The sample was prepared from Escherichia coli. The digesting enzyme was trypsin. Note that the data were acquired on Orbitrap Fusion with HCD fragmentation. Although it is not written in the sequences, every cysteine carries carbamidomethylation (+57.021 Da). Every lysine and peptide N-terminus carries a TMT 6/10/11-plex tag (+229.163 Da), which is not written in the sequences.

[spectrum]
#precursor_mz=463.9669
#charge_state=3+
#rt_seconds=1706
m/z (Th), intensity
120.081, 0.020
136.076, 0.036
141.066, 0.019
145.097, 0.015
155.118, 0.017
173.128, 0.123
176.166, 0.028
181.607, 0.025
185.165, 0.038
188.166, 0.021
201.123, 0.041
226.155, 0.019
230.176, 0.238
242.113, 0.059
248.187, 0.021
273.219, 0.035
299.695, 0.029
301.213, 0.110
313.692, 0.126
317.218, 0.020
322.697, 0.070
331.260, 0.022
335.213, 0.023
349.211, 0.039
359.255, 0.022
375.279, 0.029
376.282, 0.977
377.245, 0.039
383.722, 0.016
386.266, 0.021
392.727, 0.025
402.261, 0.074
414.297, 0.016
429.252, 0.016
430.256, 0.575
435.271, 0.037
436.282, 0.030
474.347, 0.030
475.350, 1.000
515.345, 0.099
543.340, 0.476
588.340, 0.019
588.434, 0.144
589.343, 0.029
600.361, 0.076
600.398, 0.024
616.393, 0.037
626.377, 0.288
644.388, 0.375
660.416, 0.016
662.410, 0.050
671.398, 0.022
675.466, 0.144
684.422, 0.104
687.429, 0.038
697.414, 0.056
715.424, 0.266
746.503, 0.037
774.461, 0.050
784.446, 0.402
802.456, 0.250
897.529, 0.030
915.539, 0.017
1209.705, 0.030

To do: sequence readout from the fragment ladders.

Precursor m/z = 463.9669, charge = 3+, neutral mass = 1388.879 Da.

y ladder, starting at 19.018 for water plus a proton, read from the C-terminus:
y1 376.282: +357.264 = K(+229.16)
y2 475.350: +99.068 = V
y3 588.434: +113.084 = L/I
y4 675.466: +87.032 = S
y5 746.503: +71.037 = A
From the final y ion to the whole peptide (MH+): 643.38 = an open gap

Series: b; read from: N-terminus; start: a proton (1.007):
b1 301.213: +300.206 = A with the terminal +229.16
b2 430.256: +129.043 = E
b3 543.340: +113.084 = L/I
b4 644.388: +101.048 = T
b5 715.424: +71.036 = A
b6 802.456: +87.032 = S
b7 915.539: +113.083 = L/I
From the last b ion up to MH+ less water: 456.34 = a gap that may be K(+229.16) + V (this step gives no order)

The matching peptide is AEITASLVK; 1388.864 Da is its calculated mass. Note that the steps do not separate L from I.

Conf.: near certain
Interpreted peaks: 376.282 (y1), 475.350 (y2), 588.434 (y3), 675.466 (y4), 746.503 (y5), 301.213 (b1), 430.256 (b2), 543.340 (b3), 644.388 (b4), 715.424 (b5), 802.456 (b6), 915.539 (b7), 359.255 (y1-NH3), 626.377 (b4-H2O), 697.414 (b5-H2O), 784.446 (b6-H2O), 897.529 (b7-H2O), 273.219 (a1), 402.261 (a2), 515.345 (a3), 616.393 (a4), 687.429 (a5), 774.461 (a6), 173.128 (int SL-CO), 201.123 (int SL)